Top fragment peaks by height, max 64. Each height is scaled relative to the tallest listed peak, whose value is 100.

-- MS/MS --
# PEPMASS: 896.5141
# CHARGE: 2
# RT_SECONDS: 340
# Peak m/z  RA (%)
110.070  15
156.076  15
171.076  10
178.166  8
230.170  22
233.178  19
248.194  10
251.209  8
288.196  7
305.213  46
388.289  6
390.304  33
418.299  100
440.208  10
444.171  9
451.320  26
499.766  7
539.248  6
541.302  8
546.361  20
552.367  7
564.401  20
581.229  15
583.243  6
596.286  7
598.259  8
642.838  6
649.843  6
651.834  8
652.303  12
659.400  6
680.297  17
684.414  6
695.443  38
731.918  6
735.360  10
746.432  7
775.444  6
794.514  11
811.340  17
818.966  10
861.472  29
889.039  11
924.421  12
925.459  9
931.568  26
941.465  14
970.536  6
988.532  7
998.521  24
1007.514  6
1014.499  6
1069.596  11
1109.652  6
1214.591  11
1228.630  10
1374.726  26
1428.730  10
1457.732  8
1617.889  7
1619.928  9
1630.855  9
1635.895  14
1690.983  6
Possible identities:
  (+304.21)-LPSGSDHVMLK(+304.21)	secure, 99%
Calculated monoisotopic mass: 1791.0210 Da
Mass error: -4.1 ppm
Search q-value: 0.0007
Observed mass: 1791.014 Da
Residues whose order the peaks leave open: P2-G4
Peak labels: b1 418.30, whole tag 305.21, y3 695.44, a1 390.30, b6 861.47, y1 451.32, y5 931.57, y10 1374.73, b7 998.52, y2 564.40, internal PSGSDH 581.23, Imm-H 110.07, y4 794.51, b9 1228.63, internal PSGSD 444.17, b7++ 499.77, b5 746.43, b4 659.40

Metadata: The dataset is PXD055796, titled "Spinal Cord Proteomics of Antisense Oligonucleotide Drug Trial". Sample species: Homo sapiens. Recorded for this sample: run type: fraction series; material: spinal cord tissue; extract: high-pH reversed-phase peptide fraction; fraction: 05. Digest: trypsin. Note that the data were acquired on Orbitrap Astral with HCD fragmentation.